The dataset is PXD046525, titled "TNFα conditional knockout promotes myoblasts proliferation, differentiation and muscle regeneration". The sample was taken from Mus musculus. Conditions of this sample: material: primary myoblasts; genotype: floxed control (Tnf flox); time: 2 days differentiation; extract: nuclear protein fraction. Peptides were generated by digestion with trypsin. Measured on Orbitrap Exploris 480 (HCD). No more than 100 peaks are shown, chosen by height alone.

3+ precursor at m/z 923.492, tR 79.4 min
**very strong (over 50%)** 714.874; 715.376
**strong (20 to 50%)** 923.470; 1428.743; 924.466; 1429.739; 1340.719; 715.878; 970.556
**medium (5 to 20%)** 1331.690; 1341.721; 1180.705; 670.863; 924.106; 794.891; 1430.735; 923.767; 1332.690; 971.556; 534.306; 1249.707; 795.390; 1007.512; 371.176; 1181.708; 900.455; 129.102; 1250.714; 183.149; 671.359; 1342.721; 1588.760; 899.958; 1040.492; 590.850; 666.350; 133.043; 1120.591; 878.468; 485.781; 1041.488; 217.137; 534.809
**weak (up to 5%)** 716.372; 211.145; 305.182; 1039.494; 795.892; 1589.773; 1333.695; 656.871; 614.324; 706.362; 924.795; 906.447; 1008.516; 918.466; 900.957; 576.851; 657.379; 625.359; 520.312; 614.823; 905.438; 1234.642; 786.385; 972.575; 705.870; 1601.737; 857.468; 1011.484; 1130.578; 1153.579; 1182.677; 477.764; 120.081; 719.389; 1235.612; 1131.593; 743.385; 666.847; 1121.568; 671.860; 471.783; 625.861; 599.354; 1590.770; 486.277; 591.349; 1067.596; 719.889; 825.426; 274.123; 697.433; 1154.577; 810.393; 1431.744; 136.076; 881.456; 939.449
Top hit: KVKNNLC(+57.02)LPIC(+57.02)PPNIESMEILGTK 0.99
Monoisotopic mass: 2767.4435 Da
Matched intensity: 69%
Cleavages seen: 12 of 23
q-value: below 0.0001
Protein: Lymphocyte antigen 6A-2/6E-1 (Ly6a, P05533)
Taxon: Mus musculus
Observed mass: 2767.454 Da
Order not shown by the fragments: K1-L6, S17-L21, G22-K24
Identified fragments: 714.87 [y13++] | 715.38 [y13++ 13C] | 1428.74 [y13+] | 1429.74 [y13+ 13C] | 1340.72 [b11+] | 715.88 [y13++ 13C2] | 970.56 [b8+] | 1331.69 [y12+] | 1341.72 [b11+ 13C] | 670.86 [b11++] | 794.89 [y14++] | 1430.74 [y13+ 13C2] | 1332.69 [y12+ 13C] | 971.56 [b8+ 13C] | 534.31 [b9++] | 795.39 [y14++ 13C] | 1007.51 [y9+] | 371.18 [internal-C(+57.02)LP] | 900.46 [y16++ 13C] | 129.10 [y1-H2O+] | 671.36 [b11++ 13C] | 1342.72 [b11+ 13C2] | 1588.76 [y14+] | 899.96 [y16++] | 590.85 [b10++] | 666.35 [y12++] | 133.04 [immonium C(cam)] | 1120.59 [y10+] | 878.47 [y8+] | 485.78 [b8++] | 534.81 [b9++ 13C] | 211.15 [b2-NH3+] | 305.18 [y3+] | 795.89 [y14++ 13C2] | 1589.77 [y14+ 13C] | 1333.70 [y12+ 13C2] | 706.36 [y13-NH3++] | 1008.52 [y9+ 13C] | 900.96 [y16++ 13C2] | 1234.64 [y11+] | 786.39 [y14-NH3++] | 705.87 [y13-H2O++] | 857.47 [b7+] | 719.39 [b12++] | 666.85 [y12++ 13C] | 671.86 [b11++ 13C2] | 1590.77 [y14+ 13C2] | 591.35 [b10++ 13C] | 1067.60 [b9+] | 719.89 [b12++ 13C] | 274.12 [internal-LC(+57.02)] | 697.43 [b6+] | 1431.74 [y13+ 13C3]